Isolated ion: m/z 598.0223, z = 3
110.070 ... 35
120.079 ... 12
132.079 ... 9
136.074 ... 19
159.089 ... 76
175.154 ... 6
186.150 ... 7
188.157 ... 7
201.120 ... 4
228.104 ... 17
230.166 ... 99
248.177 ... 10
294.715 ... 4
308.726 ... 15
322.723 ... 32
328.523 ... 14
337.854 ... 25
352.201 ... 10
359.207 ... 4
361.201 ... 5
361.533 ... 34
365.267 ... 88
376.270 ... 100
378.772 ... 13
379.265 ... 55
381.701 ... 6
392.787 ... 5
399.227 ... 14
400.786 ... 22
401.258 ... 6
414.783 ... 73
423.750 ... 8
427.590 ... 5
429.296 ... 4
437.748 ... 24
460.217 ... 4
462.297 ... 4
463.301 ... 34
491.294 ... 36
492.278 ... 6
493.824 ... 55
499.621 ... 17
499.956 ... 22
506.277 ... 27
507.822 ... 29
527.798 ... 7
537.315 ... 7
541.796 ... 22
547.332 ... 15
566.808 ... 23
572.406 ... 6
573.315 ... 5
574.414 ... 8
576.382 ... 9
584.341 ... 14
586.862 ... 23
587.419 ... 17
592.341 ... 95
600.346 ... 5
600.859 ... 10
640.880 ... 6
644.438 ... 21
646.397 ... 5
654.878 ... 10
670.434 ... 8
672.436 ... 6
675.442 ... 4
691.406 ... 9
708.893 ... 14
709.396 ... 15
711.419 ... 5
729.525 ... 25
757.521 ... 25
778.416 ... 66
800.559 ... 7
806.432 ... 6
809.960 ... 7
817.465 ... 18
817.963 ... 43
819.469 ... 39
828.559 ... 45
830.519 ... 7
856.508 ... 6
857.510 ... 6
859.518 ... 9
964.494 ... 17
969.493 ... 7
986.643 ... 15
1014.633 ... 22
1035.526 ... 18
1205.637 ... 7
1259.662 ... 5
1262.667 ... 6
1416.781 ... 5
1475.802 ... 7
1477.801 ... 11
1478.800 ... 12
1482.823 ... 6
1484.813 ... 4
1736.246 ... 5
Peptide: [TMT6plex]-K[TMT6plex]GIAWWTDK[TMT6plex] (99%)
Modified residues: a TMT 6/10/11-plex tag on the N-terminus, a TMT 6/10/11-plex tag on K1 and a TMT 6/10/11-plex tag on K9
Error: -11.2 ppm
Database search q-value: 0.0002
From protein: Cell cycle control protein 50A (Tmem30a, Q8VEK0)
Residues whose order the peaks leave open: none
Identified fragments: [(376.270, "y1+ +K[TMT6plex]"), (491.294, "y2+ +D"), (592.341, "y3+ +T"), (778.416, "y4+ +W"), (964.494, "y5+ +W"), (1035.526, "y6+ +A"), (1205.637, "y8+ +GI"), (587.419, "b1+ +[TMT6plex]-K[TMT6plex]"), (644.438, "b2+ +G"), (322.723, "b2++"), (757.521, "b3+ +I"), (379.265, "b3++"), (828.559, "b4+ +A"), (414.783, "b4++"), (1014.633, "b5+ +W"), (507.822, "b5++"), (600.859, "b6++ +W"), (1416.781, "b8+ +TD"), (708.893, "b8++"), (729.525, "a3+"), (800.559, "a4+"), (986.643, "a5+"), (159.089, "W immonium"), (230.166, "tag ion"), (709.396, "b8++ M+1")]

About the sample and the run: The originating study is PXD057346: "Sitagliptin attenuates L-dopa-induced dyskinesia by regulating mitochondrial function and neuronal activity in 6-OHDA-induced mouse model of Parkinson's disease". The material is from Mus musculus. Enzyme used for proteolysis: trypsin. The mass spectrometer used was Orbitrap Exploris 240, with HCD as the fragmentation method.